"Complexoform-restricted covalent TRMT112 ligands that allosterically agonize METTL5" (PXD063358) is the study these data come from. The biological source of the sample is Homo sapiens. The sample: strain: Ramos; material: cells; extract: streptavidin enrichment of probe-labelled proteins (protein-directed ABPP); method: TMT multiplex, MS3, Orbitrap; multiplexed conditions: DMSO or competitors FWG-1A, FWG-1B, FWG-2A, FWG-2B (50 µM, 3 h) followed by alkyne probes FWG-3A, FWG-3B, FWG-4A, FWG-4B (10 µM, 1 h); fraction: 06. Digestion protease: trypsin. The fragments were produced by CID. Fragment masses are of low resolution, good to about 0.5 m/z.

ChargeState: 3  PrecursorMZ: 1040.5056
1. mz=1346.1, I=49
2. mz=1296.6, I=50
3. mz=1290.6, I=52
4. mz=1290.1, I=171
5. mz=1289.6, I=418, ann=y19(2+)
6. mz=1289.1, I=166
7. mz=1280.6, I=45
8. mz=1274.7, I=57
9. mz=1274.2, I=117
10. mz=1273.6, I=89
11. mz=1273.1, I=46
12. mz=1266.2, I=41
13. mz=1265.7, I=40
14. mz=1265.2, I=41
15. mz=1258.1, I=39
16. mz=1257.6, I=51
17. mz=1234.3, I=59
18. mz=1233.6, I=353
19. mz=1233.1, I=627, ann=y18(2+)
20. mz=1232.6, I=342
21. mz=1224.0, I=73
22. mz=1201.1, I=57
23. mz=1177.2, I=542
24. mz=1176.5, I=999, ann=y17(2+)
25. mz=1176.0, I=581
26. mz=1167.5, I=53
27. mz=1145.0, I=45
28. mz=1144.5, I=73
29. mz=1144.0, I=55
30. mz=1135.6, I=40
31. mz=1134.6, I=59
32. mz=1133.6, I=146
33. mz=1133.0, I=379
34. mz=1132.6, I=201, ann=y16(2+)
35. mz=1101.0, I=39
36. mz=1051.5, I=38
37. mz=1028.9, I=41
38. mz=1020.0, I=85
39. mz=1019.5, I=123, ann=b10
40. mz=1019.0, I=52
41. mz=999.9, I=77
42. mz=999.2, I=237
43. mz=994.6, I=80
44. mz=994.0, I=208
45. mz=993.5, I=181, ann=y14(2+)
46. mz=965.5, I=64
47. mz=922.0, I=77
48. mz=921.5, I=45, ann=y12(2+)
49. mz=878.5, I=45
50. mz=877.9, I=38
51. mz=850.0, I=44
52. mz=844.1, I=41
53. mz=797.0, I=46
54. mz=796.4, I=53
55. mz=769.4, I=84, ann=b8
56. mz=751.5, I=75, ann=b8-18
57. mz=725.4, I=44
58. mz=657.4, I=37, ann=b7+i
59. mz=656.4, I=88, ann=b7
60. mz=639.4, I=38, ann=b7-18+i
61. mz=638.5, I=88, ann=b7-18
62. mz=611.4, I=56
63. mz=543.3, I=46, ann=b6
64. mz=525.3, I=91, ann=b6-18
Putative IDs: {"LSDGGLLLSYDGSSYTTYM[Oxidation]K[TMTpro]EEVDR": "strong, 90%"}
Mods: oxidation on M19 and a TMTpro tag on K20
Theoretical neutral mass: 3118.4977 Da
Precursor error: -0.9 ppm
Explained intensity: 37%
Cleavages seen: 7 of 24
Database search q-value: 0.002
Protein: Acetyl-CoA carboxylase 1 (ACACA, Q13085)
Organism: Homo sapiens
Precursor neutral mass: 3118.495 Da